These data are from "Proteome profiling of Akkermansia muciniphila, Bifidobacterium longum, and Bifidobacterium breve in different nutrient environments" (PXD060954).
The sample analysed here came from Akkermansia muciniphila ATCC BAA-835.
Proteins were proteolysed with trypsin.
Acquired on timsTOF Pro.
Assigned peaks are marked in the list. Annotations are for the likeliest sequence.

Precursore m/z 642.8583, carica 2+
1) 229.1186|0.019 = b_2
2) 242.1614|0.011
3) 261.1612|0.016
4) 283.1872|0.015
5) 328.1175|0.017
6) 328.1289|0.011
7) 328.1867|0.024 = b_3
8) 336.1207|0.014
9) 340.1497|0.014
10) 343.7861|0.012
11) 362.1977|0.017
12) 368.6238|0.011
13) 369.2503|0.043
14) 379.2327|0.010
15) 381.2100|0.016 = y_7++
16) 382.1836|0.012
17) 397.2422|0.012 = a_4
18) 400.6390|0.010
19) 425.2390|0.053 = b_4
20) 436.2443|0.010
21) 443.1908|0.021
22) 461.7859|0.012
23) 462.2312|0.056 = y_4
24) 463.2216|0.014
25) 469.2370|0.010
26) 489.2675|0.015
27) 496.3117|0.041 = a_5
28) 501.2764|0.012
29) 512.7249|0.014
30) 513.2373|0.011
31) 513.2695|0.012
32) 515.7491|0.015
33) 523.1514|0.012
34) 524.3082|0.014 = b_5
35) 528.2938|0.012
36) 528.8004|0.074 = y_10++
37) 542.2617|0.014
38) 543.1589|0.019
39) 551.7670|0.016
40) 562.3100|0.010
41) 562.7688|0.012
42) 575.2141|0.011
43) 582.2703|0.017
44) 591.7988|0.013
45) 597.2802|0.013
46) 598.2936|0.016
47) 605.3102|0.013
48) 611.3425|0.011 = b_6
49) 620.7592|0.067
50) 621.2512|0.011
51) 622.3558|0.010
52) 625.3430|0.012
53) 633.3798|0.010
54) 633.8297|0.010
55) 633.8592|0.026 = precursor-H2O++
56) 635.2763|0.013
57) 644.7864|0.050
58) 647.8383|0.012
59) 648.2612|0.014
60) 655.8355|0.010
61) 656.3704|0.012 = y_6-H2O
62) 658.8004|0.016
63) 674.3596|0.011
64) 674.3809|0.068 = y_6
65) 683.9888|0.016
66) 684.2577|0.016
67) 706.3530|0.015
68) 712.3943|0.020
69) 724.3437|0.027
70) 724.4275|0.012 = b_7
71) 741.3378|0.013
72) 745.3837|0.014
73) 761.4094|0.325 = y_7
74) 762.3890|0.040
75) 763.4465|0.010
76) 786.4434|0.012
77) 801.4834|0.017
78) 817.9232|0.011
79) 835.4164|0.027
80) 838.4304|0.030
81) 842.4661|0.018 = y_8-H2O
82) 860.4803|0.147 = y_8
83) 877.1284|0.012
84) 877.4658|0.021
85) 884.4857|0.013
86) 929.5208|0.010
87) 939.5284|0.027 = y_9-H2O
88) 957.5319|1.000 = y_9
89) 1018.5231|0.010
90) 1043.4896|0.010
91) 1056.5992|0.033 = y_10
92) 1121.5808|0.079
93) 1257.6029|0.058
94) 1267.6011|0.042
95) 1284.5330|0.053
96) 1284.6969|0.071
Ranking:
1) LDVPVSLVTADR 0.99
PTMs: none; Elemental formula: C56H97N15O19; Cleavages seen: 7 of 11; Organism: Akkermansia muciniphila; Observed mass: 1283.702 Da; Stretches of unproven order: L1-D2, T9-R12